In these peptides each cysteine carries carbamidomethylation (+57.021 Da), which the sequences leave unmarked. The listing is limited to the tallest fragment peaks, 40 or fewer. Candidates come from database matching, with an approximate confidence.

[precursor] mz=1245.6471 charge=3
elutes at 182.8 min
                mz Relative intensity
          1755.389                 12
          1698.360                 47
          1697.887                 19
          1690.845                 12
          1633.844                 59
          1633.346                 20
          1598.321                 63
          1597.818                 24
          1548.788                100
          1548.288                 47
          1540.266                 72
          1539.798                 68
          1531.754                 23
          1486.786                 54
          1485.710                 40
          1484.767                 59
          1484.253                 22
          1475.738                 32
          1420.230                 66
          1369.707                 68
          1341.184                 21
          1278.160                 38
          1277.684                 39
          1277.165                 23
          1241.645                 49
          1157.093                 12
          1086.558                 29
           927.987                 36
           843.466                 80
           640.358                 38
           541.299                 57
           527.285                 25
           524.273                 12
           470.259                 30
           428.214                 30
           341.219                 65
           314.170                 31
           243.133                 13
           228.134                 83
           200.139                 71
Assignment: NLIEAVQQTGGAAGLTAAVDRPDSTLVGADAGELAGLGR (fairly confident)
Formula: C157H264N48O57
Monoisotopic mass: 3733.9235 Da
Intensity explained: 76%
Protein match: 4-hydroxy-tetrahydrodipicolinate reductase (dapB, P38103)
Residues: 16-54
Species: Pseudomonas aeruginosa
Assignments: 1548.788 -> y(33)++ M+1 | 228.134 -> b(2)+ | 843.466 -> y(9)+ | 200.139 -> a(2)+ | 1369.707 -> y(30)++ | 1420.230 -> y(31)++ | 341.219 -> b(3)+ | 1598.321 -> y(34)++ M+1 | 1484.767 -> y(32)++ M+1 | 1633.844 -> y(35)++ M+1 | 541.299 -> b(5)+ | 1486.786 -> y(16)+ | 1241.645 -> y(26)++ | 1548.288 -> y(33)++ | 640.358 -> b(6)+ | 927.987 -> y(19)++ | 1475.738 -> y(32)-NH3++ | 314.170 -> internal IEA | 470.259 -> b(4)+ | 428.214 -> internal EAVQ | 1086.558 -> y(12)+ | 1597.818 -> y(34)++ | 1277.165 -> y(27)++ | 1484.253 -> y(32)++ | 1341.184 -> y(29)++ | 1633.346 -> y(35)++ | 243.133 -> internal IE | 524.273 -> b(5)-NH3+

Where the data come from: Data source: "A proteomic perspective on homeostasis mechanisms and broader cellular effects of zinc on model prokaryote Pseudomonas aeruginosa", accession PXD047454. The origin of the sample is Pseudomonas aeruginosa PAO1. Experimental condition: material: cells; medium: M9 minimal medium; time: 16 h (mid-log phase). Protein digestion was performed with trypsin. Data were collected on Q Exactive.